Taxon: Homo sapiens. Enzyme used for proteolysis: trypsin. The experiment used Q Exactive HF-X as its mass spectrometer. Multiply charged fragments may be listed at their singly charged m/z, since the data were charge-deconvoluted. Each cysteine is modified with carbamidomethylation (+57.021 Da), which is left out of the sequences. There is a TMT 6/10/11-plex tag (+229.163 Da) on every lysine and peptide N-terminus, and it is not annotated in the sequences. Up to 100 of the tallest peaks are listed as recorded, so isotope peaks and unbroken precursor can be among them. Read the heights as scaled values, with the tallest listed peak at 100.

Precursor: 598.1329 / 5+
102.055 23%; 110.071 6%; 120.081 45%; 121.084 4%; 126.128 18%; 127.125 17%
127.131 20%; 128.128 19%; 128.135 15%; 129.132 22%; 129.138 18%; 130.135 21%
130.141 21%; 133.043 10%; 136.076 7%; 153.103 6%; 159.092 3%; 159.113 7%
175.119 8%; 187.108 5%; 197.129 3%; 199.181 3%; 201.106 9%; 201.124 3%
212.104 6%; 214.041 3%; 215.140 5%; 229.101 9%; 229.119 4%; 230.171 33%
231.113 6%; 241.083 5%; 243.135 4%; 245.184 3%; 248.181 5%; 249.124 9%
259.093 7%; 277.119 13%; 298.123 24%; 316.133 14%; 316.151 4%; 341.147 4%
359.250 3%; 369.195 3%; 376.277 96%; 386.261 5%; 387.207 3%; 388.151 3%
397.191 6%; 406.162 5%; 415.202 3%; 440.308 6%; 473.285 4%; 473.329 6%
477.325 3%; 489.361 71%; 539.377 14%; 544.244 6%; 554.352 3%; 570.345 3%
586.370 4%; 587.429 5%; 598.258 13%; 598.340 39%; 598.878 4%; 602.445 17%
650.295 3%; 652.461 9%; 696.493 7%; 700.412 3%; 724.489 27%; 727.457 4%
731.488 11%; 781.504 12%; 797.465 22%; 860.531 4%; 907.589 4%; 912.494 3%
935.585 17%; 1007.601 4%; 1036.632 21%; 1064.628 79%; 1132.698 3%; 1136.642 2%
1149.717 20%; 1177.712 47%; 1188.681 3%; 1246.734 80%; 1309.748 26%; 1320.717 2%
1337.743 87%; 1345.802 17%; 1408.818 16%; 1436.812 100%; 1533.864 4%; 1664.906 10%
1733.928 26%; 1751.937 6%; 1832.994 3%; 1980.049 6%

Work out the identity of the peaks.
102.055 [E immonium], 110.071 [H immonium], 120.081 [F immonium], 121.084 [F immonium 13C], 126.128 [reporter ion], 127.125 [reporter ion], 127.131 [reporter ion], 128.128 [reporter ion], 128.135 [reporter ion], 129.132 [reporter ion], 129.138 [reporter ion], 130.135 [reporter ion], 130.141 [reporter ion], 133.043 [C(cam) immonium], 159.113 [int SV-CO], 187.108 [int SV], 197.129 [int VP], 201.106 [int PM-CO], 201.124 [int VE-CO], 212.104 [int PN], 215.140 [int EI-CO], 229.101 [int PM], 229.119 [int VE], 230.171 [tag ion], 241.083 [int EE-H2O], 243.135 [int EI], 245.184 [y2++], 249.124 [int EF-CO], 259.093 [int EE], 277.119 [int EF], 298.123 [int PMS-H2O], 316.133 [int PMS], 316.151 [int SVE], 341.147 [int PNE], 359.250 [y1-NH3+], 376.277 [y1+], 388.151 [int EFE-H2O], 406.162 [int EFE], 415.202 [int VPMS], 489.361 [y2+], 544.244 [int PMSVE], 587.429 [b1+], 602.445 [y3+], 696.493 [a2+], 724.489 [b2+], 731.488 [y4+], 860.531 [y5+], 907.589 [a4+], 935.585 [b4+], 1007.601 [y6+], 1036.632 [a5+], 1064.628 [b5+], 1136.642 [y7+], 1149.717 [a6+], 1177.712 [b6+], 1309.748 [a7+], 1320.717 [b7-NH3+], 1337.743 [b7+], 1408.818 [a8+], 1436.812 [b8+], 1533.864 [b9+], 1664.906 [b10+], 1733.928 [b11-H2O+], 1751.937 [b11+], 1832.994 [b12-H2O+], 1980.049 [b13+]

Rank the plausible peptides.
KHPNEICVPMSVEFEELLK, 99%

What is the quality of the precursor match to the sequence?
m/z calculated: 598.1328. Resulting error: +0.2 ppm.

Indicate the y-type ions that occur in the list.
y1, y2, y3, y4, y5, y6 and y7.